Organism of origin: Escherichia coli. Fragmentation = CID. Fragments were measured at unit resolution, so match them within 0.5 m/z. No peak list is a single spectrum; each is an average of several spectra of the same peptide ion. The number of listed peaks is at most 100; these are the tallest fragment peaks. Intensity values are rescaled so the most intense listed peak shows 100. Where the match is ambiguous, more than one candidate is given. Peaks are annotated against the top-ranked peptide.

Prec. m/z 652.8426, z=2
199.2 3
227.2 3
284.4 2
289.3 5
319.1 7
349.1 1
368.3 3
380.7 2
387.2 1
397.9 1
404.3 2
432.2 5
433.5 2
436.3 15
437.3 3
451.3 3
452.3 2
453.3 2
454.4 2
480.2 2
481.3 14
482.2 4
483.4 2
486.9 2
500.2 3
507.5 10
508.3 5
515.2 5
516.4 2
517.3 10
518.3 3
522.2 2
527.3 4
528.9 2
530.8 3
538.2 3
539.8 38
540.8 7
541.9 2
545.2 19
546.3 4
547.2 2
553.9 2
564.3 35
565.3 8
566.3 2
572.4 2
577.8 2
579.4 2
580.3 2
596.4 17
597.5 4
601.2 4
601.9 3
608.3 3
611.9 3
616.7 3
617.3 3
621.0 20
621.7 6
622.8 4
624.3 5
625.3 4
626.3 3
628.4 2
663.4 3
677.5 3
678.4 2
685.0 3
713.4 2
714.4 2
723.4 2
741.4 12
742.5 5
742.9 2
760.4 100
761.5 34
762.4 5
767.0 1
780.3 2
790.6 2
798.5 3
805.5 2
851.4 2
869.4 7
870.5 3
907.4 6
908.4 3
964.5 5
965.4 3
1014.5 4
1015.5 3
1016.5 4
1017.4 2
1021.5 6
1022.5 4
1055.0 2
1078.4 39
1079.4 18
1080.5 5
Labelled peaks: a2 199.2, b2 227.2, y3 289.3, y4 436.3, y4 isotope 437.3, a6 517.3, b6-H2O 527.3, y12++ 539.8, b6 545.2, y6 564.3, y6 isotope 565.3, y13++ 596.4, b7-H2O 624.3, y7 663.4, a8 713.4, b8-H2O 723.4, b8 741.4, b8 isotope 742.5, y8 760.4, y8 isotope 761.5, b9 798.5, b10-H2O 851.4, b10 869.4, b10 isotope 870.5, y9 907.4, y9 isotope 908.4, y10 964.5, y10 isotope 965.4, b11 1016.5, b11 isotope 1017.4, y11 1021.5, y11 isotope 1022.5, y12 1078.4, y12 isotope 1079.4
Best hit: IIGGGM[+15.9949]PVGAFGGR - 99%
Molecular formula: C57H93N17O16S
Cleavages seen: 11 of 13
From protein: Glutamate-1-semialdehyde 2,1-aminomutase (hemL, P23893)
Position in protein: 266-279
Residues whose order the peaks leave open: G12-R14